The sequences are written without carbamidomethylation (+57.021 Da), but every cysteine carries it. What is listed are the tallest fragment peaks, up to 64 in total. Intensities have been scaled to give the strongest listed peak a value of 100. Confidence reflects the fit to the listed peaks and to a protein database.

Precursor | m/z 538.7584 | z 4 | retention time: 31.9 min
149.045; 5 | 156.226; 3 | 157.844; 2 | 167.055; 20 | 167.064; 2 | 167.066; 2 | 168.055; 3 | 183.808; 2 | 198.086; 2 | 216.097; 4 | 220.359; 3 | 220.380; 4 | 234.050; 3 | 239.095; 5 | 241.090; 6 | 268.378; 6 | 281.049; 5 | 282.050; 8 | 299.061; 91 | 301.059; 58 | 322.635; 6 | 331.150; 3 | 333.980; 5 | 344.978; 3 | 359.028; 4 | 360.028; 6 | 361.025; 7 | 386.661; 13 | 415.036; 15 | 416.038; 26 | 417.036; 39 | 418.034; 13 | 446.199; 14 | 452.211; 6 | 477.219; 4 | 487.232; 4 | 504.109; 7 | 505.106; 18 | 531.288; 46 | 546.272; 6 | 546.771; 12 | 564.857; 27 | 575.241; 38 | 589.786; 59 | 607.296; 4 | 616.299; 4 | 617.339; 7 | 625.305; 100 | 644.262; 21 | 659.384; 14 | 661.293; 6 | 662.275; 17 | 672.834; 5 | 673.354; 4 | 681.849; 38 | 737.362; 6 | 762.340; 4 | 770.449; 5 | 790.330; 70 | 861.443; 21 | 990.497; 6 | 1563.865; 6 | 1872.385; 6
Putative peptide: RDSSESQLASTESDKPTTGR [99%]
Modified residues: none
Formula: C84H142N28O38
Theoretical neutral mass: 2151.0040 Da
Intensity explained: 52%
Cleavages seen: 10 of 19
Taxon: Homo sapiens
Fragment annotation: y12 2+ 625.305; b7 790.330; y11 2+ 589.786; y5 531.288; y13 2+ 681.849; b5 575.241; y8 861.443; b6-H2O 644.262; b6 662.275; b4 446.199; y6 659.384; b7-H2O 2+ 386.661; y10 2+ 546.272; b8 2+ 452.211; y14-NH3 2+ 737.362; b6-H2O 2+ 322.635; y13-H2O 2+ 672.834; a7 762.340; y12-H2O 2+ 616.299; y9-NH3 2+ 487.232; int(SQ) 216.097; int(SQ-H2O) 198.086

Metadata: Material from Homo sapiens was analysed. Recorded for this sample: strain: NB4; material: cells; medium: RPMI-1640; method: label-free nanoLC-MS/MS, Q Exactive, Top10 HCD. The proteins had been digested by trypsin. The experiment used HCD for fragmentation.